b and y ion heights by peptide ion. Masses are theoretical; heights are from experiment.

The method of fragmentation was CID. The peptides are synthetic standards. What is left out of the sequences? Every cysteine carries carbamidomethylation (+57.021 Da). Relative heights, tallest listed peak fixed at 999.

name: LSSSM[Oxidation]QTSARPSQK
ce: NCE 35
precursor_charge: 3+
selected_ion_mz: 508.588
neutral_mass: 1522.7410
mz: [147.113, 201.123, 230.132, 275.171, 288.155, 308.182, 343.701, 375.187, 387.217, 437.741, 459.256, 501.770, 522.223, 533.253, 575.288, 581.780, 615.357, 618.804, 625.296, 650.281, 662.320, 686.394, 689.325, 705.836, 751.329, 773.426, 874.474, 909.398, 1002.533, 1065.499]
rel: [1, 70, 1, 1, 2, 1, 3, 1, 18, 17, 21, 43, 2, 4, 53, 2, 3, 113, 2, 6, 999, 1, 23, 430, 1, 1, 2, 1, 1, 1]
label: ["y(1)", "b(2)", "y(4)(2+)", "y(2)", "b(3)", "y(5)(2+)", "y(6)(2+)", "b(4)", "y(7)(2+)", "y(8)(2+)", "y(4)", "y(9)(2+)", "b(5)", "b(10)(2+)", "y(10)(2+)", "b(11)(2+)", "y(5)", "y(11)(2+)", "b(12)(2+)", "b(6)", "y(12)(2+)", "y(6)", "b(13)(2+)", "y(13)(2+)", "b(7)", "y(7)", "y(8)", "b(9)", "y(9)", "b(10)"]

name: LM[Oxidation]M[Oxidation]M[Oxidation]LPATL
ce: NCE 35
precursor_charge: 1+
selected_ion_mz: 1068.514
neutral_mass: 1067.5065
mz: [401.239, 408.162, 514.324, 555.198, 661.359, 668.282, 765.334, 808.394, 836.371, 937.419, 955.430]
rel: [28, 79, 30, 186, 20, 999, 30, 148, 394, 615, 14]
label: ["y(4)", "b(3)", "y(5)", "b(4)", "y(6)", "b(5)", "b(6)", "y(7)", "b(7)", "b(8)", "y(8)"]

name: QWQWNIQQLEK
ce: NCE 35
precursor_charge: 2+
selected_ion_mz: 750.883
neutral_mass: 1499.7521
mz: [276.155, 315.145, 323.182, 379.724, 389.239, 443.204, 517.298, 529.785, 593.814, 629.283, 645.357, 686.854, 743.326, 758.441, 856.410, 872.484, 984.469, 1058.563, 1112.527, 1186.621, 1225.611, 1354.654, 1372.701]
rel: [88, 159, 2, 3, 187, 119, 419, 18, 208, 88, 869, 68, 172, 319, 101, 890, 69, 999, 35, 336, 56, 128, 12]
label: ["y(2)", "b(2)", "y(5)(2+)", "y(6)(2+)", "y(3)", "b(3)", "y(4)", "y(8)(2+)", "y(9)(2+)", "b(4)", "y(5)", "y(10)(2+)", "b(5)", "y(6)", "b(6)", "y(7)", "b(7)", "y(8)", "b(8)", "y(9)", "b(9)", "b(10)", "y(10)"]

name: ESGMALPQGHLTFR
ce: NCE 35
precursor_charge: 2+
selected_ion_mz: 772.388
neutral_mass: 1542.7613
mz: [274.103, 322.187, 405.144, 423.235, 476.181, 478.259, 534.801, 536.319, 561.274, 570.320, 589.265, 635.840, 664.351, 673.378, 685.332, 707.867, 730.399, 814.376, 858.458, 871.398, 955.511, 1008.457, 1068.595, 1121.541, 1139.632, 1222.589, 1327.694, 1369.657, 1414.726]
rel: [9, 34, 16, 72, 37, 57, 86, 33, 50, 34, 83, 6, 85, 89, 35, 61, 103, 23, 43, 8, 999, 22, 132, 58, 58, 12, 8, 50, 26]
label: ["b(3)", "y(2)", "b(4)", "y(3)", "b(5)", "y(8)(2+)", "y(9)(2+)", "y(4)", "b(11)(2+)", "y(10)(2+)", "b(6)", "y(11)(2+)", "y(12)(2+)", "y(5)", "b(13)(2+)", "y(13)(2+)", "y(6)", "b(8)", "y(7)", "b(9)", "y(8)", "b(10)", "y(9)", "b(11)", "y(10)", "b(12)", "y(12)", "b(13)", "y(13)"]

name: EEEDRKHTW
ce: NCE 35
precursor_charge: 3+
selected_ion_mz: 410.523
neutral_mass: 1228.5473
mz: [205.097, 222.106, 259.092, 286.153, 306.145, 330.135, 364.204, 388.135, 394.183, 421.717, 443.204, 462.712, 486.238, 503.162, 513.236, 550.760, 571.299, 659.263, 787.358]
rel: [153, 4, 16, 11, 288, 11, 519, 63, 25, 380, 35, 75, 203, 19, 999, 35, 10, 2, 3]
label: ["y(1)", "y(3)(2+)", "b(2)", "y(4)(2+)", "y(2)", "b(5)(2+)", "y(5)(2+)", "b(3)", "b(6)(2+)", "y(6)(2+)", "y(3)", "b(7)(2+)", "y(7)(2+)", "b(4)", "b(8)(2+)", "y(8)(2+)", "y(4)", "b(5)", "b(6)"]

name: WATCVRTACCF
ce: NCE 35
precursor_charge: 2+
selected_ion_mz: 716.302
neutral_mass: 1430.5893
mz: [258.124, 326.117, 359.171, 407.670, 438.213, 457.205, 473.732, 486.148, 519.202, 557.185, 587.744, 618.270, 623.262, 633.762, 658.232, 774.372, 814.333, 875.419, 913.402, 946.456, 1073.432, 1106.487, 1174.480, 1245.517, 1266.518]
rel: [153, 552, 151, 24, 3, 21, 42, 661, 122, 88, 452, 243, 159, 782, 313, 416, 999, 126, 307, 659, 413, 738, 815, 110, 40]
label: ["b(2)", "y(2)", "b(3)", "y(6)(2+)", "b(7)(2+)", "y(7)(2+)", "b(8)(2+)", "y(3)", "b(4)", "y(4)", "y(9)(2+)", "b(5)", "y(10)(2+)", "b(10)(2+)", "y(5)", "b(6)", "y(6)", "b(7)", "y(7)", "b(8)", "y(8)", "b(9)", "y(9)", "y(10)", "b(10)"]

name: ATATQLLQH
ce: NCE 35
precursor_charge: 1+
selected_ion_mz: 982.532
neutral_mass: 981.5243
mz: [284.135, 345.177, 397.219, 473.235, 510.303, 586.320, 638.362, 699.404, 739.410, 810.447, 827.462, 911.495]
rel: [40, 26, 419, 108, 425, 504, 157, 852, 358, 554, 999, 47]
label: ["y(2)", "b(4)", "y(3)", "b(5)", "y(4)", "b(6)", "y(5)", "b(7)", "y(6)", "y(7)", "b(8)", "y(8)"]

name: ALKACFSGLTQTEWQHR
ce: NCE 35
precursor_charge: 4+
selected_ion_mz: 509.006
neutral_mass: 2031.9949
mz: [147.417, 157.115, 175.119, 185.128, 209.443, 220.622, 252.458, 272.649, 286.140, 312.178, 313.223, 313.662, 346.183, 362.509, 378.183, 384.261, 389.699, 400.204, 418.210, 419.211, 428.707, 440.236, 448.221, 474.752, 492.736, 497.244, 525.276, 543.260, 544.291, 574.267, 589.305, 599.802, 626.316, 628.313, 639.829, 654.660, 671.829, 691.360, 704.350, 745.363, 755.358, 778.392, 797.390, 825.378, 835.413, 856.406, 860.897, 861.419, 948.497, 981.486, 984.465, 1049.545, 1085.512]
rel: [1, 89, 18, 96, 3, 2, 9, 38, 4, 25, 65, 65, 78, 99, 23, 13, 444, 71, 40, 51, 74, 46, 391, 139, 113, 119, 33, 929, 201, 38, 18, 206, 75, 999, 14, 193, 990, 134, 20, 111, 15, 51, 7, 9, 71, 26, 22, 12, 14, 2, 1, 3, 1]
label: ["y(3)(3+)", "b(3)(2+)", "y(1)", "b(2)", "y(4)(3+)", "y(3)(2+)", "y(5)(3+)", "b(5)(2+)", "y(6)(3+)", "y(2)", "b(3)", "y(4)(2+)", "b(6)(2+)", "y(8)(3+)", "y(5)(2+)", "b(4)", "b(7)(2+)", "y(9)(3+)", "b(8)(2+)", "y(10)(3+)", "y(6)(2+)", "y(3)", "y(11)(3+)", "b(9)(2+)", "y(7)(2+)", "y(12)(3+)", "b(10)(2+)", "y(8)(2+)", "b(5)", "y(14)(3+)", "b(11)(2+)", "y(9)(2+)", "y(4)", "y(10)(2+)", "b(12)(2+)", "y(16)(3+)", "y(11)(2+)", "b(6)", "b(13)(2+)", "y(12)(2+)", "y(5)", "b(7)", "b(14)(2+)", "y(13)(2+)", "b(8)", "y(6)", "y(14)(2+)", "b(15)(2+)", "b(9)", "y(16)(2+)", "y(7)", "b(10)", "y(8)"]

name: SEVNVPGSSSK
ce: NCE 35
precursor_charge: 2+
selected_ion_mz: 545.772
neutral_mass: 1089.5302
mz: [217.082, 233.119, 234.145, 281.645, 316.150, 321.177, 331.179, 388.201, 408.209, 430.193, 437.735, 465.230, 502.256, 529.262, 562.283, 626.314, 661.352, 683.336, 770.368, 775.394, 857.400, 874.463, 944.432]
rel: [164, 1, 8, 1, 84, 14, 2, 1, 8, 71, 144, 16, 19, 483, 999, 10, 115, 6, 13, 309, 18, 286, 13]
label: ["b(2)", "y(5)(2+)", "y(2)", "y(6)(2+)", "b(3)", "y(3)", "y(7)(2+)", "y(8)(2+)", "y(4)", "b(4)", "y(9)(2+)", "y(5)", "y(10)(2+)", "b(5)", "y(6)", "b(6)", "y(7)", "b(7)", "b(8)", "y(8)", "b(9)", "y(9)", "b(10)"]